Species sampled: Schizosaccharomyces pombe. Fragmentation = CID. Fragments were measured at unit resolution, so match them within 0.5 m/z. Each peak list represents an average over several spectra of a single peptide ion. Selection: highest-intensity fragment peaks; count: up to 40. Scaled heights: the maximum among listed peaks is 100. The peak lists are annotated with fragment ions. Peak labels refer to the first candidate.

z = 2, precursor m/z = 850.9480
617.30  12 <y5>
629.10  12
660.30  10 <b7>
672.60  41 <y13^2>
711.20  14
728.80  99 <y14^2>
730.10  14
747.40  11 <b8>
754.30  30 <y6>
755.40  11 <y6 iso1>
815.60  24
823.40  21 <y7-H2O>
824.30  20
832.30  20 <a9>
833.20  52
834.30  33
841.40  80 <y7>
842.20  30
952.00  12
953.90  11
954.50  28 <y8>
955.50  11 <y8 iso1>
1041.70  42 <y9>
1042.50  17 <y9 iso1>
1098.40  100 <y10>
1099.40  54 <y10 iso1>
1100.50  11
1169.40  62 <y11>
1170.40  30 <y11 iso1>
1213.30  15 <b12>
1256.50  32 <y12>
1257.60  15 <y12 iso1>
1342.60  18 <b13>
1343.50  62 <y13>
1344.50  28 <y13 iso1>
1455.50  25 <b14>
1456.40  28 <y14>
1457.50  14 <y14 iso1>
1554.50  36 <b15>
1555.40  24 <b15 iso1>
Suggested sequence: MIISSAGSISHEELVK [0.99]
PTMs: none | Calculated mass: 1699.8815 Da | Share of listed intensity explained: 81% | Protein match: Probable mitochondrial-processing peptidase subunit beta (qcr1, Q9P7X1) | Location: 204-219